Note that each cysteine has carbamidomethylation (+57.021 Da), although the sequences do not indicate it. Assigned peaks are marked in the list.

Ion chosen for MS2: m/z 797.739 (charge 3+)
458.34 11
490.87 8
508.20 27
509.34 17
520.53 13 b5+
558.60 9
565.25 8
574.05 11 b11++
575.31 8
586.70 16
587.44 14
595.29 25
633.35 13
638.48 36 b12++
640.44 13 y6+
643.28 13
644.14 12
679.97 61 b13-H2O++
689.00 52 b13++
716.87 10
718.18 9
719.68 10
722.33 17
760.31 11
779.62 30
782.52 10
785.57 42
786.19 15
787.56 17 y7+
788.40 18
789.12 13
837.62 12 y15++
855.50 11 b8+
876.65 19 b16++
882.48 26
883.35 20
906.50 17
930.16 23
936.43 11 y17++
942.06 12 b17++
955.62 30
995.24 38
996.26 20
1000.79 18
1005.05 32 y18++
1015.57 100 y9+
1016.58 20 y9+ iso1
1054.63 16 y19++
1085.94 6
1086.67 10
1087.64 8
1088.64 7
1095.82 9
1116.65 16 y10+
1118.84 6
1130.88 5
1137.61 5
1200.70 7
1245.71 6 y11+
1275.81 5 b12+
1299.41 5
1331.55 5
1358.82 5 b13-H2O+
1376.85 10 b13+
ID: LGIVHTPHGSFETPMFMPVGTK[+8.0142] - 99%
Cleavages seen: 11 of 21
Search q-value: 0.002
From protein: Queuine tRNA-ribosyltransferase (tgt, A6QHI1)
Position in protein: 19-40
Taxon: Staphylococcus aureus
Measured neutral mass: 2390.195 Da
Order not fixed by the main ion series: L1-I3, T6-P7, G9-F11, P14-M15, P18-K22

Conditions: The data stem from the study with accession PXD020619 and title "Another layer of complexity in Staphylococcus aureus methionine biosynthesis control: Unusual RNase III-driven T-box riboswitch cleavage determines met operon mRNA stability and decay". Sample from Staphylococcus aureus subsp. aureus str. Newman. Experimental condition: strain: Newman; material: cells; medium: chemically defined medium without methionine; treatment: methionine addition after methionine deprivation; dose: 10 mM methionine. Digestion of the proteins employed trypsin. Fragments were measured at unit resolution, so match them within 0.5 m/z.